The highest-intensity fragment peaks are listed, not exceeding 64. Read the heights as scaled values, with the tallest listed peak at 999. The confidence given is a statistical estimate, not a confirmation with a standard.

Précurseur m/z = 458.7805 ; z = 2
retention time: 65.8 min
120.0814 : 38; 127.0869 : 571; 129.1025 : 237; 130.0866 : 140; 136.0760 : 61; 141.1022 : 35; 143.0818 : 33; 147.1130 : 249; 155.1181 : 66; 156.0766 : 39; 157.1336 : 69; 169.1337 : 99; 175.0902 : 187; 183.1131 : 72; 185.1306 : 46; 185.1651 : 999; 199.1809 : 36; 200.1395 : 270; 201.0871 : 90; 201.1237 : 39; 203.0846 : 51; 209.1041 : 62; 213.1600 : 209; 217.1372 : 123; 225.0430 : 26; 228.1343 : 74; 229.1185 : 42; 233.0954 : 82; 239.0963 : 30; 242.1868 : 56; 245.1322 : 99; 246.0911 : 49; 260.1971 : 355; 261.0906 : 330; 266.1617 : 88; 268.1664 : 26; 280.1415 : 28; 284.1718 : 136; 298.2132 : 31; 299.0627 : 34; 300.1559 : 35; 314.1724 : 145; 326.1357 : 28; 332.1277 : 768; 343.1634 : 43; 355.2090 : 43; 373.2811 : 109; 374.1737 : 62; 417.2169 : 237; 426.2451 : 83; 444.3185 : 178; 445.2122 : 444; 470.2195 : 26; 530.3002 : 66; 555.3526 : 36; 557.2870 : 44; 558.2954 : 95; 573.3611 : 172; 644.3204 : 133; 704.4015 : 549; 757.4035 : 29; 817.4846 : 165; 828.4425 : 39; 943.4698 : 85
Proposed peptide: VLMEAIIK (very strong, 99%)
Modified residues: none | Molecular formula: C42H77N9O11S | Matched intensity: 55% | Bonds covered: 7 of 7 | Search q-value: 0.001 | Measured neutral mass: 915.546 Da | Order not fixed by the main ion series: none
Fragment ions: 129.1025 -> y1-H2O; 130.0866 -> y1-NH3; 147.1130 -> y1; 185.1651 -> a2; 213.1600 -> b2; 242.1868 -> y2-H2O; 260.1971 -> y2; 298.2132 -> int(AII); 314.1724 -> int(EAI); 332.1277 -> int(MEA); 373.2811 -> y3; 374.1737 -> int(LME); 444.3185 -> y4; 445.2122 -> int(LMEA); 555.3526 -> y5-H2O; 573.3611 -> y5; 704.4015 -> y6; 817.4846 -> y7

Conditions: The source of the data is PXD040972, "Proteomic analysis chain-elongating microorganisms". Experimental condition: organism: Clostridium kluyveri-dominated enrichment culture; material: cell pellet; medium: mineral medium. Protein cleavage by trypsin. Mass spectrometer Q Exactive, fragmentation HCD.